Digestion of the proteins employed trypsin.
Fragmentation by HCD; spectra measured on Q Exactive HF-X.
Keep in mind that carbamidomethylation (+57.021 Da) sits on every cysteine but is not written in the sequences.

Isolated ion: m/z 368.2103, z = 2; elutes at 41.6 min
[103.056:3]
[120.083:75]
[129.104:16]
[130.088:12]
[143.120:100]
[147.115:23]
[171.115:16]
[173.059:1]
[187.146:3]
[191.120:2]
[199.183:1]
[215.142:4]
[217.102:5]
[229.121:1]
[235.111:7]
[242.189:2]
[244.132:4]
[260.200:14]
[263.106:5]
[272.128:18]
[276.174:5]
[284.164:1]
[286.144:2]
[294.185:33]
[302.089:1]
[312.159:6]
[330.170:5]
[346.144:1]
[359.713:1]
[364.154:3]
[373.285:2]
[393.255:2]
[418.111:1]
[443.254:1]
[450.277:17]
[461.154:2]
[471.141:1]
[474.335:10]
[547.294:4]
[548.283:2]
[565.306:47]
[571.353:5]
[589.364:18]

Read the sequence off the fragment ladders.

The uncharged mass of the precursor at m/z 368.2103 (2+) is 734.406 Da.

Here is the y series, read from the C-terminus and starting from water plus a proton (19.018):
y1 147.115: +128.097 = K
y2 294.185: +147.070 = F
y3 393.255: +99.070 = V
y4 450.277: +57.022 = G
y5 565.306: +115.029 = D
The gap from the last y ion to the whole peptide (MH+) is 170.11, which corresponds to a gap, perhaps A + V, or G + L/I

The b ladder begins at 1.007 (a proton) and is read from the N-terminus:
b2 171.115: +170.108 = a gap, perhaps A + V, or G + L/I
b3 286.144: +115.029 = D

Result: [170.108]DGVFK, incomplete where a mass is shown.

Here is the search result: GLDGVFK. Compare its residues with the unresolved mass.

GL accounts for the 170.108 gap (calc. 170.106).
Calculated mass 734.396 Da; observed 734.406 Da.

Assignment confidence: 98%
Labelled peaks: y1 147.12; y2 294.19; y3 393.26; y4 450.28; y5 565.31; b2 171.12; b3 286.14; y1-H2O 129.10; y1-NH3 130.09; y2-H2O 276.17; y5-H2O 547.29; y5-NH3 548.28; a2 143.12; int DG 173.06; int LD 229.12; int DGV 272.13; F immonium 120.08